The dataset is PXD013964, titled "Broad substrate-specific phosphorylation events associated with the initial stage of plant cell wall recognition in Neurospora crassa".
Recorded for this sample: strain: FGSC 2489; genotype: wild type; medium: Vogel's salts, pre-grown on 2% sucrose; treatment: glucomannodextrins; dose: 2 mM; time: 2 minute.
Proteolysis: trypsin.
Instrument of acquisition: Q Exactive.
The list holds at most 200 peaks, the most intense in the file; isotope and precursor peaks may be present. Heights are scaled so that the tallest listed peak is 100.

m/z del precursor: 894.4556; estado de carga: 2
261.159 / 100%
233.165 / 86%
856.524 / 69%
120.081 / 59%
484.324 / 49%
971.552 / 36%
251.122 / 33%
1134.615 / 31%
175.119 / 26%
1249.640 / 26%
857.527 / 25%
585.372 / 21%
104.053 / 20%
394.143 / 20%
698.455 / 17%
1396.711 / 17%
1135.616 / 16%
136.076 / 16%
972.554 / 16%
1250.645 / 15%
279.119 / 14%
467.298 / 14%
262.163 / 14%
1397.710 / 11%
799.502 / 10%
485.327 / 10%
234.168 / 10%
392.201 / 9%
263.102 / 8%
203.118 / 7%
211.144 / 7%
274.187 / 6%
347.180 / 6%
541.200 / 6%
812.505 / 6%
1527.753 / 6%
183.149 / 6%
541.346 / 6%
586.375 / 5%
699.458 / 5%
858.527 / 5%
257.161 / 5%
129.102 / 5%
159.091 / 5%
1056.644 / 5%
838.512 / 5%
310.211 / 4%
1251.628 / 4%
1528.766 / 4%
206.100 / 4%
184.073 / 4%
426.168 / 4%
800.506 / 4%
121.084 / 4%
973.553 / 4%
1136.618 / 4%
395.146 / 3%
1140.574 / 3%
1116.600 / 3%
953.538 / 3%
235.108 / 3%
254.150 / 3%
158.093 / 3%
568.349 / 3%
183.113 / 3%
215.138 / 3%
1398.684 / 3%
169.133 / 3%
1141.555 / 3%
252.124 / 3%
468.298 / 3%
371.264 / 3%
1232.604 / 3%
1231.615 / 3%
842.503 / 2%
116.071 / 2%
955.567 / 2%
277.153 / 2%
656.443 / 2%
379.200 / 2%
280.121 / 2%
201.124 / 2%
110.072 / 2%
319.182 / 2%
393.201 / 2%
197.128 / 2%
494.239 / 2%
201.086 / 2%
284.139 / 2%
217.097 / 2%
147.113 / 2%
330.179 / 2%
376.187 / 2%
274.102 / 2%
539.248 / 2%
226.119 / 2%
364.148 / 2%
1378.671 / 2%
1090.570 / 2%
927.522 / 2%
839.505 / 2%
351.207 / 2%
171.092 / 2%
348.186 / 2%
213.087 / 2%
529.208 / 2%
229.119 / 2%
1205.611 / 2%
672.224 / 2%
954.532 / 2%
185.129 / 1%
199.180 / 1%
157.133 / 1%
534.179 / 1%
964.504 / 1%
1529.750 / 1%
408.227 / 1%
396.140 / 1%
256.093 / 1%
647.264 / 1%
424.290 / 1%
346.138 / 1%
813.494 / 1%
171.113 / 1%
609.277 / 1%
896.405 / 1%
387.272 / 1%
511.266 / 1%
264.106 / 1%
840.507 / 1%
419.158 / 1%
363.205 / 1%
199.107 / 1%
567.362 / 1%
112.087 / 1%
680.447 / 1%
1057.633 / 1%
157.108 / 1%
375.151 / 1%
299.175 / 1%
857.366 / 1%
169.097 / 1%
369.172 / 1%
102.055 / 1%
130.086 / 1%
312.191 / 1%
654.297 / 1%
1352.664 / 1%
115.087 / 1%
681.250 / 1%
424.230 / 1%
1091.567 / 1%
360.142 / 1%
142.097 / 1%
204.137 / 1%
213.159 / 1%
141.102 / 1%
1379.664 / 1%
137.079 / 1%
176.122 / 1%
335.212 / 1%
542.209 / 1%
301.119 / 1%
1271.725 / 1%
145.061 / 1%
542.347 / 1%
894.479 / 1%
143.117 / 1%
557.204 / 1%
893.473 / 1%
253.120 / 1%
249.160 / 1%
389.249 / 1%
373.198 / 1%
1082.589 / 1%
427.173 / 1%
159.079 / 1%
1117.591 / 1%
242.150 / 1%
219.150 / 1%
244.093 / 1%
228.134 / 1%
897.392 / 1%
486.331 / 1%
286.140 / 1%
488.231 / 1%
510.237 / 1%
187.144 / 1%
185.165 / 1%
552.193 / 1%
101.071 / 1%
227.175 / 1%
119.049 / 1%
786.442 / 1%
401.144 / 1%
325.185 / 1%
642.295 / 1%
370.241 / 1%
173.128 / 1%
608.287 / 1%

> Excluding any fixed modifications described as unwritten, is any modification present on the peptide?
Nope.

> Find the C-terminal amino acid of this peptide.
That is arginine (R).

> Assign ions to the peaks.
261.159 b2, 233.165 a2, 856.524 y8, 120.081 imm. F, 484.324 y4, 971.552 y9, 1134.615 y10, 175.119 y1, 1249.640 y11, 857.527 y8 13C, 585.372 y5, 104.053 imm. M, 394.143 internal MFD, 698.455 y6, 1396.711 y12, 1135.616 y10 13C, 136.076 imm. Y, 972.554 y9 13C, 1250.645 y11 13C, 467.298 y4-NH3, 262.163 b2 13C, 1397.710 y12 13C, 799.502 y7, 485.327 y4 13C, 234.168 a2 13C, 392.201 b3, 263.102 internal FD, 211.144 internal PI, 274.187 y2, 1527.753 y13, 183.149 internal PI-CO, 586.375 y5 13C, 699.458 y6 13C, 858.527 y8 13C2, 257.161 y2-NH3, 838.512 y8-H2O, 310.211 internal PIV, 1528.766 y13 13C, 426.168 internal FDY, 800.506 y7 13C, 121.084 imm. F 13C, 973.553 y9 13C2, 1136.618 y10 13C2, 395.146 internal MFD 13C, 1116.600 y10-H2O, 953.538 y9-H2O, 235.108 internal FD-CO, 158.093 y1-NH3, 568.349 y5-NH3, 215.138 internal TL, 468.298 y4-NH3 13C, 1232.604 y11-NH3, 393.201 b3 13C, 197.128 internal TL-H2O, 274.102 internal DGT, 839.505 y8-NH3, 256.093 internal DGT-H2O, 171.113 internal TP-CO, 387.272 y3, 264.106 internal FD 13C, 840.507 y8-NH3 13C, 199.107 internal TP, 567.362 y5-H2O, 112.087 imm. R-NH3, 680.447 y6-H2O, 157.108 y1-H2O, 312.191 internal LTP, 654.297 b5, 213.159 internal IV, 137.079 imm. Y 13C, 176.122 y1 13C, 557.204 internal MFDY, 427.173 internal FDY 13C, 486.331 y4 13C2, 187.144 internal TL-CO, 185.165 internal IV-CO, 370.241 y3-NH3

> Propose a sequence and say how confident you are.
LFMFDYDGTLTPIVR
Conf.: 99%

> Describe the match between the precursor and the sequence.
From the calculated m/z, 894.4555, an error of +0.1 ppm follows.